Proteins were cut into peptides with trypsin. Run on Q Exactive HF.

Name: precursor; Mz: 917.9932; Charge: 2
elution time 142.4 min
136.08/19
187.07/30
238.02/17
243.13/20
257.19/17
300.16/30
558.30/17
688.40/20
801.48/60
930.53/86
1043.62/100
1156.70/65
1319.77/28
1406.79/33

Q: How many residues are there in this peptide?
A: It contains 16 residues.

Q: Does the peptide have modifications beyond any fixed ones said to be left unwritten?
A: Negative.

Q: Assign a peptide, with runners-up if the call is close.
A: {"GELESYLIEITAEVLR": "99%"}

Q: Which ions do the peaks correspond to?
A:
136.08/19 Y immonium
187.07/30 b2
238.02/17 ?
243.13/20 internal-EL
257.19/17 ?
300.16/30 b3
558.30/17 ?
688.40/20 y6
801.48/60 y7
930.53/86 y8
1043.62/100 y9
1156.70/65 y10
1319.77/28 y11
1406.79/33 y12

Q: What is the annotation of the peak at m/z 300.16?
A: The m/z 300.16 peak is b3, meaning the first 3 residues (GEL), charge 1+.